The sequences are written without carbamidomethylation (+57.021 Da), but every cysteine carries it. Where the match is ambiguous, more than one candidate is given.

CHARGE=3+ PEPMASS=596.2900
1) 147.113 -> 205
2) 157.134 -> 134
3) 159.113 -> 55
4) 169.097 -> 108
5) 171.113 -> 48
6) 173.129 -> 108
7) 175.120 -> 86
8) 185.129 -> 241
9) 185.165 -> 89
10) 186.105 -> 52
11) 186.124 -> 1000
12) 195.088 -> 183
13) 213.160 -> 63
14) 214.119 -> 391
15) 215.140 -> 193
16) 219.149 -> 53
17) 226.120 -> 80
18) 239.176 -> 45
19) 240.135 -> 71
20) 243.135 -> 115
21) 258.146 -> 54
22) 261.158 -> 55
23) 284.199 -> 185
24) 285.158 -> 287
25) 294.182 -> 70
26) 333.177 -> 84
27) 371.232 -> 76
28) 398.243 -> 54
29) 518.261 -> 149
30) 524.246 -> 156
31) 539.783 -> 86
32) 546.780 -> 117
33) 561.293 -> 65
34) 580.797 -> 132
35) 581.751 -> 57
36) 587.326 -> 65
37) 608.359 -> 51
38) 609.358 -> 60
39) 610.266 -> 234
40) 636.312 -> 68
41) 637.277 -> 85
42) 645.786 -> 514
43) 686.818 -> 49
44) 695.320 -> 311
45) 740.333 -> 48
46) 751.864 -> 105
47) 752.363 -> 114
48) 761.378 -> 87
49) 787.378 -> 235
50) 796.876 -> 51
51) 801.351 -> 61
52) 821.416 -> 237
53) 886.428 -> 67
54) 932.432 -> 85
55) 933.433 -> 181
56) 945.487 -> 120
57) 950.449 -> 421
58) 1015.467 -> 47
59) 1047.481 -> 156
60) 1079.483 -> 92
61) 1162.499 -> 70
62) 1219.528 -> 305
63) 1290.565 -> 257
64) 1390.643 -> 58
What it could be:
1) NVALVAGDNGDDKGQGEK: very strong
Molecular formula: C72H119N23O30
Calculated monoisotopic mass: 1785.8493 Da
Intensity explained: 64%
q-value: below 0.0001
Protein: Extracellular matrix protein 1 (ECM1, A0A6J2FGA4)
Neutral mass: 1785.848 Da
Residues the ladder does not order: N1-V2, G10-D11, D12-K13, G14-Q15, G16-E17
Peaks accounted for: y1 = 147.113 | y3 = 333.177 | y5 = 518.261 | y7 = 761.378 | y9 = 933.433 | y10 = 1047.481 | y10 2+ = 524.246 | y11 = 1162.499 | y11 2+ = 581.751 | y12 = 1219.528 | y12 2+ = 610.266 | y13 = 1290.565 | y13 2+ = 645.786 | y14 2+ = 695.320 | y15 2+ = 751.864 | y16 2+ = 787.378 | b2 = 214.119 | b3 = 285.158 | b4 = 398.243 | y2-H2O = 258.146 | y13-NH3 2+ = 637.277 | a2 = 186.124 | internal-AL-CO = 157.134 | internal-VA = 171.113 | internal-AL = 185.129 | internal-LV-CO = 185.165 | internal-LV = 213.160 | internal-VAL = 284.199 | y15 2+ 13C = 752.363

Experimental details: Species of origin: Zalophus californianus. Experimental condition: material: cerebrospinal fluid; setting: stranded animals in rehabilitation, collected post-mortem. The proteins underwent trypsin digestion. The peptides were measured on Orbitrap Fusion Lumos.